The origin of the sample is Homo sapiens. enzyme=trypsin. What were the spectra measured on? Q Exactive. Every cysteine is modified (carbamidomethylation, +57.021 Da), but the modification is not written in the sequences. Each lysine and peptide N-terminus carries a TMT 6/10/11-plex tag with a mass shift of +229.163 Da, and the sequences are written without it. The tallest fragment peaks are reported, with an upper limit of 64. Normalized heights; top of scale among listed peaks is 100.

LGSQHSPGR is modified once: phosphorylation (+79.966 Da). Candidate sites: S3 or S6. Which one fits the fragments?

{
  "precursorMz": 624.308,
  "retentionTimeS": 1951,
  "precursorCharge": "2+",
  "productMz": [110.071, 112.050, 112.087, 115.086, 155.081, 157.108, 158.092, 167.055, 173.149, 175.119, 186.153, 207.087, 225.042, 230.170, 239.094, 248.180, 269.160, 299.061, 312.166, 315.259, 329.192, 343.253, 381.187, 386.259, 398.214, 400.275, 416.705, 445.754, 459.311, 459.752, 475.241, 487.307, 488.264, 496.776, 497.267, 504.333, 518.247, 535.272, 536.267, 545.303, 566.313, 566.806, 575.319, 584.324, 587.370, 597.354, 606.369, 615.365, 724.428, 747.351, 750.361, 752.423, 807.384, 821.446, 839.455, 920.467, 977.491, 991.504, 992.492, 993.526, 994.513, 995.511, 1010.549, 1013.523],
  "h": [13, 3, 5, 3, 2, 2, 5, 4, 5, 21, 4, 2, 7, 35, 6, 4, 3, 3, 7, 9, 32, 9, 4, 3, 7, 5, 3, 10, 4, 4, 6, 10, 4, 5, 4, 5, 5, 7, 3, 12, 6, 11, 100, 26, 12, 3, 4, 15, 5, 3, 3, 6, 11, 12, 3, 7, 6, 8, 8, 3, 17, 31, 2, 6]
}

ion(s): b3 at 487.307, b4 at 615.365 and b5 at 752.423 | fits: S6 | does not fit: S3. S6 carries the modification: LGSQHS(ph)PGR.

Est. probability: 99%
Fragment annotation:
575.32 precursor-H3PO4²⁺
230.17 tag ion
329.19 y3
175.12 y1
615.37 b4
110.07 immonium H
587.37 a4
821.45 b6-H3PO4
807.38 y8-H3PO4
487.31 b3
315.26 a1
343.25 b1
398.21 y4-H3PO4
312.17 y3-NH3
535.27 y5-H3PO4
752.42 b5
112.09 immonium R-NH3
158.09 y1-NH3
400.28 b2
724.43 a5
459.75 b7-H3PO4²⁺
459.31 a3
488.26 b8-H3PO4²⁺
750.36 y7-H3PO4
597.35 b4-H2O
157.11 y1-H2O
155.08 internal PG